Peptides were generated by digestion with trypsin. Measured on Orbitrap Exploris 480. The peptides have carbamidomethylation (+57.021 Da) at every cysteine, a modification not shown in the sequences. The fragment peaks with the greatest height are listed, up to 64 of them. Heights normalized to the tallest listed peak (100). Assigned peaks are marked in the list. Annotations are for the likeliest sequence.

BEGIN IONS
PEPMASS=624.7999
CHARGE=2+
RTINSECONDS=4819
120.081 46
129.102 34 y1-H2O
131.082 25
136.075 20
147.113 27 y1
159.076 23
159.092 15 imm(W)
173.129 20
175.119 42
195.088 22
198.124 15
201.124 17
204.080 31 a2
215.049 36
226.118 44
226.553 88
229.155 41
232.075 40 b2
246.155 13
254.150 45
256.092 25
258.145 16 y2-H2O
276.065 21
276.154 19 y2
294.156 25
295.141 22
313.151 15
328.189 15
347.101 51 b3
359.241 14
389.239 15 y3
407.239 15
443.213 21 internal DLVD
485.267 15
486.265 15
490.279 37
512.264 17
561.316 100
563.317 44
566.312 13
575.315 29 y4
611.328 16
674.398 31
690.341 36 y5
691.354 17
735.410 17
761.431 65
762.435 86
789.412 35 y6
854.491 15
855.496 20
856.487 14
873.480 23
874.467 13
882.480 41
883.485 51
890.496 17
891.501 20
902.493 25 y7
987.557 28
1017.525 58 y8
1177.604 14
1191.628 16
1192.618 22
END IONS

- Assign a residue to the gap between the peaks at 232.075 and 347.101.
  Between the peaks lies a gap of 115.026, matching aspartate (D), for which the residue mass is 115.027.

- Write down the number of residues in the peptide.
  10 residues in total.

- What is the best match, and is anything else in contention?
    ACDLVDWIEK - 99%
Likely interfering peptide: GTIVGHIGFPQSIAMIAR [z=3] - b2 159.076, y1 175.119, y2 246.155, y3 359.241, y4 490.279, y5 561.316, y6 674.398, b8 735.410, y7 761.431, b9 882.480